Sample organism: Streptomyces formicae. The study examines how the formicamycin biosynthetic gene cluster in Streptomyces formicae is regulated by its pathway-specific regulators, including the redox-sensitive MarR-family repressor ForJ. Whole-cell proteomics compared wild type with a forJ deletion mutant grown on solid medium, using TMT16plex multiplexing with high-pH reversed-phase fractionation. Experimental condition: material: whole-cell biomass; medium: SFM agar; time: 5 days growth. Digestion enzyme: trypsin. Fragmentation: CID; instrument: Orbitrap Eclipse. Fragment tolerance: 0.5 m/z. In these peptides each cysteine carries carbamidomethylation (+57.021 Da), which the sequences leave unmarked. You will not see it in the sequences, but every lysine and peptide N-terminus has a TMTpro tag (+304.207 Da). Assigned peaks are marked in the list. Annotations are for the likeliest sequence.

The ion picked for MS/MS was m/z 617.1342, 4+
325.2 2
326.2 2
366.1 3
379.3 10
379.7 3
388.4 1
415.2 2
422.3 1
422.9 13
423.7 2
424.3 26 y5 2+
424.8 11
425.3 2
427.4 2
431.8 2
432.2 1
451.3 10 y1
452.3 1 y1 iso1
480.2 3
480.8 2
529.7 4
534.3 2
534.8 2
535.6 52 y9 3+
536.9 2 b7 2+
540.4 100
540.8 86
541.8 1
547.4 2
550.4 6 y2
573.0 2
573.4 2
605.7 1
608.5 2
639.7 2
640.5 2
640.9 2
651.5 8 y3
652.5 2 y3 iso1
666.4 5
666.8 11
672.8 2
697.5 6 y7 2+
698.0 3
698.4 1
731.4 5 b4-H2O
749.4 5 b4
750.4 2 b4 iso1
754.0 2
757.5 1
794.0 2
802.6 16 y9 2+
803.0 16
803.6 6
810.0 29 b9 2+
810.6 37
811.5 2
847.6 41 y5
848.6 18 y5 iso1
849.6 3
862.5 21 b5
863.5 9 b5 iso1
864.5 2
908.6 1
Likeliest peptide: DEVTLPLNKPVTVK - 99%
Modified residues: only the fixed ones; Precursor error: -0.4 ppm; Intensity explained: 42%; Cleavages seen: 7 of 13; Species: Streptomyces formicae; Measured neutral mass: 2464.508 Da